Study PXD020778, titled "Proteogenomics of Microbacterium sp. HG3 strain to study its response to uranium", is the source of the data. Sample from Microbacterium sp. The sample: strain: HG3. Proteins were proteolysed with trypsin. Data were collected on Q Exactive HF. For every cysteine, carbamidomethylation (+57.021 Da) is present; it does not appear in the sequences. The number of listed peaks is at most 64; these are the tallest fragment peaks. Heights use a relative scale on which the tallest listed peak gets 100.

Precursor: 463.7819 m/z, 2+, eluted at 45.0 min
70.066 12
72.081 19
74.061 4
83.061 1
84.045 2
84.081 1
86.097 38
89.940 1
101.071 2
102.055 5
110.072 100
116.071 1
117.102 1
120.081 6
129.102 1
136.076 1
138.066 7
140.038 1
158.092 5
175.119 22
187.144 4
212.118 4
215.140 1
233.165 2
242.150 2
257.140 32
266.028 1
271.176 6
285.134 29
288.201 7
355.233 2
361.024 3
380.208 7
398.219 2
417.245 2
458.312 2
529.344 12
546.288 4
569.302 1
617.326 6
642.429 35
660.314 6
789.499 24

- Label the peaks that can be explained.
  110.072 -> imm(H) | 86.097 -> imm(L/I) | 642.429 -> y_6 | 257.140 -> a_2 | 285.134 -> b_2 | 789.499 -> y_7 | 175.119 -> y_1 | 529.344 -> y_5 | 380.208 -> b_3-H2O | 288.201 -> y_2 | 120.081 -> imm(F) | 271.176 -> y_2-NH3 | 158.092 -> y_1-NH3 | 355.233 -> int. IAGL | 242.150 -> int. IAG | 458.312 -> y_4 | 398.219 -> b_3

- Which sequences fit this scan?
  HFIAGLLR
How sure: very high